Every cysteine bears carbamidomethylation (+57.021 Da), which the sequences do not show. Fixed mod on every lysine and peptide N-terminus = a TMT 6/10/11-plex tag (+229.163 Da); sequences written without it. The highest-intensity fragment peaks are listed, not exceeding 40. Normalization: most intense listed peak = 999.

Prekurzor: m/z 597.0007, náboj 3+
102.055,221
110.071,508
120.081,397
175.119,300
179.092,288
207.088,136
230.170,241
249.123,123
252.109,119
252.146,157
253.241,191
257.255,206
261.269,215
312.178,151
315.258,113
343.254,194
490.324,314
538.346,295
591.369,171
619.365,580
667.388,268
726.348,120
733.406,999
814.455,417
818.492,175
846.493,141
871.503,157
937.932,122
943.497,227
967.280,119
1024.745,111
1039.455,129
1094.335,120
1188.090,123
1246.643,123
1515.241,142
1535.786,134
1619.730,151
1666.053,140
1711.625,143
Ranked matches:
* IFENLEFEIIHR: almost certain
Chemical formula: C81[13C]4H130N19[15N]O22
Theoretical neutral mass: 1787.9773 Da
Error: +1.7 ppm
Matched intensity: 64%
Bonds covered: 10 of 11
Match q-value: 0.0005
Neutral mass: 1787.980 Da
Ion assignments: {"y1": 175.119, "y2": 312.178, "y4": 538.346, "y5": 667.388, "y6": 814.455, "y7": 943.497, "b1": 343.254, "b2": 490.324, "b3": 619.365, "b4": 733.406, "b5": 846.493, "a1": 315.258, "a3": 591.369, "a5": 818.492, "imm(E)": 102.055, "imm(H)": 110.071, "imm(F)": 120.081, "tag ion": 230.170}

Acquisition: Sample origin: Mytilus galloprovincialis. The sample: run type: fraction series; material: gills; mixed conditions: control, solvent control (acetone) and TDCPP 10 µg/L at 7 and 28 days; extract: high pH reversed-phase peptide fraction; fraction: fraction 5. The protease here was trypsin. Instrument used: LTQ Orbitrap Elite.